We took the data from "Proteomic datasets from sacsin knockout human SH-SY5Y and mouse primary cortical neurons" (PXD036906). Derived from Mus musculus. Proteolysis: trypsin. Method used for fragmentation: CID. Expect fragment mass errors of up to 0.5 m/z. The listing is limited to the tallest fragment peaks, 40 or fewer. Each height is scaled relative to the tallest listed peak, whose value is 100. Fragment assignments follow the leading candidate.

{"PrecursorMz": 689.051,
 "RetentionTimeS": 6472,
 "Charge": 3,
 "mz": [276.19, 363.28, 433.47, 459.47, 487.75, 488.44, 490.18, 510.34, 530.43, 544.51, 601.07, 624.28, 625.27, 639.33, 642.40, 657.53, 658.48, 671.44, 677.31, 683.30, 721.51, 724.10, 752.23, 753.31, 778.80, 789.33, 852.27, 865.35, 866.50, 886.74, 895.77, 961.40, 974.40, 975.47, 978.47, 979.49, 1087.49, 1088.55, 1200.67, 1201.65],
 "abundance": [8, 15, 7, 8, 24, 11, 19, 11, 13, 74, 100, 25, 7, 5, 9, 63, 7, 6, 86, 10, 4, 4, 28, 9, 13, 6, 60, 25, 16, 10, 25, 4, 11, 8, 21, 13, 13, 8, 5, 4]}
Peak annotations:
276.19 y2 +TR
510.34 y4 +FS
624.28 y5 +N
752.23 y6 +Q
865.35 y7 +I
978.47 y8 +I
639.33 y11^2 +QGI
789.33 b5
974.40 b7 +QG
487.75 b7^2
1087.49 b8 +I
544.51 b8^2
1200.67 b9 +I
601.07 b9^2
657.53 b10^2 +I
721.51 b11^2 +Q
778.80 b12^2 +N
852.27 b13^2 +F
895.77 b14^2 +S
961.40 y8-17
490.18 b2 or y8^2
683.30 prec-18^3
625.27 y5 13C
753.31 y6 13C
866.50 y7 13C
975.47 b7 13C
979.49 y8 13C
1088.55 b8 13C
1201.65 b9 13C
Putative peptide: [TMT6plex]-LFNGQQGIIIQNFSTR (confidence 99%)
Modifications: a TMT 6/10/11-plex tag on the N-terminus | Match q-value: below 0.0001 | From protein: Neuronal growth regulator 1 (Negr1, Q80Z24) | Location: 258-273 | Species: Mus musculus | Precursor neutral mass: 2064.131 Da